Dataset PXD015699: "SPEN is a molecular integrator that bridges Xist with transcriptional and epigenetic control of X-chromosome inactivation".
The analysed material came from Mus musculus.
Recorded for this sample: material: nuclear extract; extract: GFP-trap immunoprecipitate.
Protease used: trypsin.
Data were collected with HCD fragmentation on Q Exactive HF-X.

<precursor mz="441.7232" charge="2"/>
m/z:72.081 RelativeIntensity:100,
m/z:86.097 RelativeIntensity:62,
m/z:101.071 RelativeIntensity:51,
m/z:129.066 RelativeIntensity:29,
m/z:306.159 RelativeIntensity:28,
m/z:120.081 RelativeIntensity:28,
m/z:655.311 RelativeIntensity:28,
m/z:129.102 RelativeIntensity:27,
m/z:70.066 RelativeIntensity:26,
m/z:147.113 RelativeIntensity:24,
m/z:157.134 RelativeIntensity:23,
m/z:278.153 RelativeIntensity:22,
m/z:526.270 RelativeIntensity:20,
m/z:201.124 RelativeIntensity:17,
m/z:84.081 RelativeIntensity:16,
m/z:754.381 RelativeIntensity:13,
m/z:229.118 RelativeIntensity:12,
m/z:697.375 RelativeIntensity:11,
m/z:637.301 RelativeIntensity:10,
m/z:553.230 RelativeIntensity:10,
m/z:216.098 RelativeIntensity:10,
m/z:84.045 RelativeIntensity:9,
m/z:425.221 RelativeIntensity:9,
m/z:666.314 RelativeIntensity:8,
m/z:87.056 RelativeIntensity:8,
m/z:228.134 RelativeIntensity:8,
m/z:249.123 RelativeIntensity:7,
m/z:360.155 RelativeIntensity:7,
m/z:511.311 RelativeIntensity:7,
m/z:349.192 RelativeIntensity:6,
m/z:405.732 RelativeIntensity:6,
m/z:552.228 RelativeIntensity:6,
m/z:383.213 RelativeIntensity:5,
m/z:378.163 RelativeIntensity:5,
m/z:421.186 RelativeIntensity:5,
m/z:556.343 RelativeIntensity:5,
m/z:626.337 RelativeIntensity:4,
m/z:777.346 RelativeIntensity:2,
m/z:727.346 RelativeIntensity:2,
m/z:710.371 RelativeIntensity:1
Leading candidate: GAVETFMK - almost certain, 99%
Explained intensity: 65%
Backbone bonds with an ion: 6 of 7
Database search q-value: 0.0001
Source protein: Integrator complex subunit 6 (Ints6, Q6PCM2)
Location: 30-37
Organism: Mus musculus
Assignments:
m/z:72.081 RelativeIntensity:100 ion:imm V,
m/z:86.097 RelativeIntensity:62 ion:?,
m/z:101.071 RelativeIntensity:51 ion:a2,
m/z:129.066 RelativeIntensity:29 ion:b2,
m/z:306.159 RelativeIntensity:28 ion:?,
m/z:120.081 RelativeIntensity:28 ion:imm F,
m/z:655.311 RelativeIntensity:28 ion:y5,
m/z:129.102 RelativeIntensity:27 ion:y1-H2O,
m/z:70.066 RelativeIntensity:26 ion:?,
m/z:147.113 RelativeIntensity:24 ion:y1,
m/z:157.134 RelativeIntensity:23 ion:?,
m/z:278.153 RelativeIntensity:22 ion:y2,
m/z:526.270 RelativeIntensity:20 ion:y4,
m/z:201.124 RelativeIntensity:17 ion:internal VE-CO,
m/z:84.081 RelativeIntensity:16 ion:imm K-NH3,
m/z:754.381 RelativeIntensity:13 ion:y6,
m/z:229.118 RelativeIntensity:12 ion:internal VE,
m/z:697.375 RelativeIntensity:11 ion:?,
m/z:637.301 RelativeIntensity:10 ion:y5-H2O,
m/z:553.230 RelativeIntensity:10 ion:?,
m/z:216.098 RelativeIntensity:10 ion:?,
m/z:84.045 RelativeIntensity:9 ion:imm E-H2O,
m/z:425.221 RelativeIntensity:9 ion:y3,
m/z:666.314 RelativeIntensity:8 ion:?,
m/z:87.056 RelativeIntensity:8 ion:?,
m/z:228.134 RelativeIntensity:8 ion:b3,
m/z:249.123 RelativeIntensity:7 ion:internal TF,
m/z:360.155 RelativeIntensity:7 ion:internal ETF-H2O,
m/z:511.311 RelativeIntensity:7 ion:?,
m/z:349.192 RelativeIntensity:6 ion:?,
m/z:405.732 RelativeIntensity:6 ion:?,
m/z:552.228 RelativeIntensity:6 ion:?,
m/z:383.213 RelativeIntensity:5 ion:?,
m/z:378.163 RelativeIntensity:5 ion:internal ETF,
m/z:421.186 RelativeIntensity:5 ion:?,
m/z:556.343 RelativeIntensity:5 ion:?,
m/z:626.337 RelativeIntensity:4 ion:?,
m/z:777.346 RelativeIntensity:2 ion:?,
m/z:727.346 RelativeIntensity:2 ion:?,
m/z:710.371 RelativeIntensity:1 ion:?